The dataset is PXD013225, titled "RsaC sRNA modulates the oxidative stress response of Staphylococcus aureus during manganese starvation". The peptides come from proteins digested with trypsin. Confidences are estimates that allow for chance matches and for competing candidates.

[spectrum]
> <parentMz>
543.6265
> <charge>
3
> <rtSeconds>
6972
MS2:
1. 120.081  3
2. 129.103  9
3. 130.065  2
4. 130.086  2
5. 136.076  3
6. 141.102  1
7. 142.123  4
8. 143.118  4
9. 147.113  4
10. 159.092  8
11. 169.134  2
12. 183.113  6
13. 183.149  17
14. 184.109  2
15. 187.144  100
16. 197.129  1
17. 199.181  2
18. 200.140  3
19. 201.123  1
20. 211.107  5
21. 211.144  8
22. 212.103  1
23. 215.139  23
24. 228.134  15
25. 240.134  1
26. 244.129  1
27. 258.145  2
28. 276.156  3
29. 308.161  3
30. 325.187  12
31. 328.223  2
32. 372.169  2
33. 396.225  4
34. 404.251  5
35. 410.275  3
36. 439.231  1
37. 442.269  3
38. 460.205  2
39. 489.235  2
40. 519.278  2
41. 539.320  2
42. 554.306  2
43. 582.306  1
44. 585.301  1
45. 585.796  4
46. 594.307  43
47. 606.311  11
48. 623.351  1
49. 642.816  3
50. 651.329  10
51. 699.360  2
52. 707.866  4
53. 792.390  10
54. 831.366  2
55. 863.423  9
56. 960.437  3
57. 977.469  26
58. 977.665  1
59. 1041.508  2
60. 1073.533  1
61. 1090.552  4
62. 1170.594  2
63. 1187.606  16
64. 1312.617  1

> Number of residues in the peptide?
The peptide is 14 residues long.

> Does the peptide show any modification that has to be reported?
Modifications to report: none.

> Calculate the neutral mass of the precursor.
The value is 1627.858 Da, the product of (m/z − 1.00728) and 3.

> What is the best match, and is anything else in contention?
TILNPINAWSDKEK (secure, 99%)

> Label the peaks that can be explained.
y1-18 at 129.103, y1-17 at 130.086, y1 at 147.113, immonium W at 159.092, internal PI-28 at 183.149, internal NP-28 at 184.109, a2 at 187.144, b2-18 at 197.129, internal LN-28 at 200.140, internal PI at 211.144, internal NP at 212.103, b2 at 215.139, internal LN at 228.134, internal DK at 244.129, y2-18 at 258.145, y2 at 276.156, internal LNP at 325.187, b3 at 328.223, internal NAW at 372.169, internal PINA at 396.225, y3 at 404.251, internal NPIN at 439.231, b4 at 442.269, internal SDKE at 460.205, y8^2+ at 489.235, y4 at 519.278, b5 at 539.320, internal PINAW at 582.306, y10-18^2+ at 585.301, y10-17^2+ at 585.796, y10^2+ at 594.307, y5 at 606.311, y11-17^2+ at 642.816, y11^2+ at 651.329, y12-17^2+ at 699.360, y12^2+ at 707.866, y6 at 792.390, y7 at 863.423, y8-17 at 960.437, y8 at 977.469, y9-17 at 1073.533, y9 at 1090.552, y10 at 1187.606

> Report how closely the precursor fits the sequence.
The expected m/z is 543.6263, making the error +0.4 ppm.

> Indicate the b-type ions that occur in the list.
b2, b3, b4 and b5.

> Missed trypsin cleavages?
1, after K12.